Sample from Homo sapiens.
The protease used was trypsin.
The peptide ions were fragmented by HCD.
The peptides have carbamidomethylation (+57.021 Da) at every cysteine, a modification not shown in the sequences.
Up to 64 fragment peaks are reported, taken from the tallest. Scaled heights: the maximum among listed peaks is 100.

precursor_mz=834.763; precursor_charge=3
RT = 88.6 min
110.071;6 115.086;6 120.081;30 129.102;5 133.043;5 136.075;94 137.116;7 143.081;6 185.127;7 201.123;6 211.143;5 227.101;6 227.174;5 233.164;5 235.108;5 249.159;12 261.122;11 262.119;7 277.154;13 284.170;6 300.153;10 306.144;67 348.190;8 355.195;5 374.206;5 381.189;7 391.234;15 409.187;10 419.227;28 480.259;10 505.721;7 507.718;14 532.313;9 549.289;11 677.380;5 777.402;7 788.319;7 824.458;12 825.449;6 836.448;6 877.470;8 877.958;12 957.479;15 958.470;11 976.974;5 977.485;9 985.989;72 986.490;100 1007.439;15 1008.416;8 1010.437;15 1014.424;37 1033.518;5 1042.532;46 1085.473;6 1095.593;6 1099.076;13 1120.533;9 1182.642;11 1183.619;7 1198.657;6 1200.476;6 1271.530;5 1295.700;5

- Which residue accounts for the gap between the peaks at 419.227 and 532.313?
  Gap of 113.086 observed, consistent with residue mass 113.084 for leucine or isoleucine (L/I).

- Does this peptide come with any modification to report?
  The answer is no.

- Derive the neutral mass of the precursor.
  (m/z − 1.00728) × 3 = 2501.267 Da.

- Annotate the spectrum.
  284.170: y2
549.289: y4
677.380: y5
824.458: y6
1095.593: y9
1182.642: y10
1295.700: y11
777.402: y13²⁺
877.470: y15²⁺
957.479: y16²⁺
985.989: y17²⁺
1042.532: y18²⁺
1099.076: y19²⁺
143.081: b2
306.144: b3
419.227: b4
532.313: b5
977.485: b18²⁺
129.102: y1-H2O
825.449: y14-NH3²⁺
976.974: y17-H2O²⁺
1033.518: y18-H2O²⁺
115.086: a2
391.234: a4
185.127: int(AI)
201.123: int(SL)
227.174: int(LL)
235.108: int(AY)
249.159: int(YL-CO)
277.154: int(YL)
348.190: int(AYL)
110.071: immonium H
120.081: immonium F
133.043: immonium C(cam)
136.075: immonium Y
986.490: y17²⁺ 13C

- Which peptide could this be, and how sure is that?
  AAYLLGCSLEELSSAIFKHQHK - 99%

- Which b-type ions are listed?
  b2, b3, b4, b5 and b18.